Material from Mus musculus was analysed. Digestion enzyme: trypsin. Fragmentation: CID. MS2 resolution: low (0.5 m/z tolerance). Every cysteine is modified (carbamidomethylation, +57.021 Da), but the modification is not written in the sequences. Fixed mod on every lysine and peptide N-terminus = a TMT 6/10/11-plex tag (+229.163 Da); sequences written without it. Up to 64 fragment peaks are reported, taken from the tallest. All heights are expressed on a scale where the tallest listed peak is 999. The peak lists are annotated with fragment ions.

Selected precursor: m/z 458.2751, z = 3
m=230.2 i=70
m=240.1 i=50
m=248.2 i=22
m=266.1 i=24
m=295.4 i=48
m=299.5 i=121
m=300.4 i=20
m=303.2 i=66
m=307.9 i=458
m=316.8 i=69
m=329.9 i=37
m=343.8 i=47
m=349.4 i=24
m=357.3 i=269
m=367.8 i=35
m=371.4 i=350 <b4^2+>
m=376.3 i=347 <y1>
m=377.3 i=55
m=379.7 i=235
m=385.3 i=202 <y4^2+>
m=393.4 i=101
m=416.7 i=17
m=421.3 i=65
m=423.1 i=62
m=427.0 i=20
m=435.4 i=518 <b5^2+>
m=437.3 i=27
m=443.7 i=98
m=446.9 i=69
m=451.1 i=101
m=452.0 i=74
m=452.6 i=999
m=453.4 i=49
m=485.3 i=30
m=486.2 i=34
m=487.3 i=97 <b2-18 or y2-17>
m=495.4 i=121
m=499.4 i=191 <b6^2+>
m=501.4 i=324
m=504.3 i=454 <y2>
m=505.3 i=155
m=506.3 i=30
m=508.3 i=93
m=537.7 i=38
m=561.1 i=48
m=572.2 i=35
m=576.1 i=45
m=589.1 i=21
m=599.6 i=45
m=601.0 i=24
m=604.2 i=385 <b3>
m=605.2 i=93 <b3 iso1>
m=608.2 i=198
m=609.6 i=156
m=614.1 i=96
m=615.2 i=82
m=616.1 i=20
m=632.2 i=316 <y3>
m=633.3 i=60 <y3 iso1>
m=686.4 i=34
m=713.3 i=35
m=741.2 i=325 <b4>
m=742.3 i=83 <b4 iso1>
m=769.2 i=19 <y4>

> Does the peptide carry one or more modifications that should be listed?
None.

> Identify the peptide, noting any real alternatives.
FQVHQQK (confident, 99%)

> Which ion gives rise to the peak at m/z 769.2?
m/z 769.2 is due to y4, that is, the last 4 residues (HQQK), charge 1+.

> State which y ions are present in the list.
y1, y2, y3 and y4.

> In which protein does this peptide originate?
Guanine nucleotide-exchange factor SEC12 (Preb, Q9WUQ2), residues 95 to 101.